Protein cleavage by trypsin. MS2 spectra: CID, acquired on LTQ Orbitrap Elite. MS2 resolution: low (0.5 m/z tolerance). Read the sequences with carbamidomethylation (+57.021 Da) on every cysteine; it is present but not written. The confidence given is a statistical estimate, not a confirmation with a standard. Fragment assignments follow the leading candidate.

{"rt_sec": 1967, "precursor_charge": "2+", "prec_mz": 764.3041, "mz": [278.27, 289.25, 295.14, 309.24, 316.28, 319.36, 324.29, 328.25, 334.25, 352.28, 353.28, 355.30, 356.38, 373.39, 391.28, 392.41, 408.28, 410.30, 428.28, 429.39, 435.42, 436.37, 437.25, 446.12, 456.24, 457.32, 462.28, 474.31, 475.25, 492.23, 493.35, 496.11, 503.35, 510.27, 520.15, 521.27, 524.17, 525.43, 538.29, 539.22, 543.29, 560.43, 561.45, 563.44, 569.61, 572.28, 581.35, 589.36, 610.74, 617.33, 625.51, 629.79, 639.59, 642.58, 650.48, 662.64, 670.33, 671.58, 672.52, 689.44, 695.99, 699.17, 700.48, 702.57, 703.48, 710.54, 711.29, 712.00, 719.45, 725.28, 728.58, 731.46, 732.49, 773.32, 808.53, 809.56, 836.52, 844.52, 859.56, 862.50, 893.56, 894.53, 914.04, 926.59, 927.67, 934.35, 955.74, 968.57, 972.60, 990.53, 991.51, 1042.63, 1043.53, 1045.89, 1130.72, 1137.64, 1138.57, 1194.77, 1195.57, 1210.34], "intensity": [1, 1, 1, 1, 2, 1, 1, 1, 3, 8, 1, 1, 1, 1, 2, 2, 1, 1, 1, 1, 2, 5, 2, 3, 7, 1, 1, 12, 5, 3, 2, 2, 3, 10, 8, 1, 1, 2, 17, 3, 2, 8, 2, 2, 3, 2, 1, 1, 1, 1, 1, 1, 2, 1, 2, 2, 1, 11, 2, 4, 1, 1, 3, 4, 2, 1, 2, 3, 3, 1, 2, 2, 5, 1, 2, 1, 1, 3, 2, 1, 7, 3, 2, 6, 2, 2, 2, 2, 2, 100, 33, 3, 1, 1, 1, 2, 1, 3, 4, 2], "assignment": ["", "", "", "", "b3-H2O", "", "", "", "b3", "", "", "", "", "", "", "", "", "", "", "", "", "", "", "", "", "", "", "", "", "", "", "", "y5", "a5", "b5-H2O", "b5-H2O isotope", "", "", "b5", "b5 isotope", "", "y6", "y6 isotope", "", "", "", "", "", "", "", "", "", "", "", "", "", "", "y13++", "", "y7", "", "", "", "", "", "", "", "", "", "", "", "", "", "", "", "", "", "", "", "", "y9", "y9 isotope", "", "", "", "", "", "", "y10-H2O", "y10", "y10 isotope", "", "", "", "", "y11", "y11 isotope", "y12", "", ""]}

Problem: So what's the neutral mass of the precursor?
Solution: With 1.00728 as the proton mass, (m/z − 1.00728) × 2 = 1526.594 Da.

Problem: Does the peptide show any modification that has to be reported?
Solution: Yes; oxidation on M3 and oxidation on M8.

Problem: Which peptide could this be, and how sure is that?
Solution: GEM[Oxidation]GFPGM[Oxidation]EGPSGDK (very high)

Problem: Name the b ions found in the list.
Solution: b3 and b5.

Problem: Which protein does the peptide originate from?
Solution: Collagen alpha-1(IV) chain (Col4a1, P08120), residues 104 to 118; it is shared, with other genes numbering 1.

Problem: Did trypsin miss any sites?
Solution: It has none.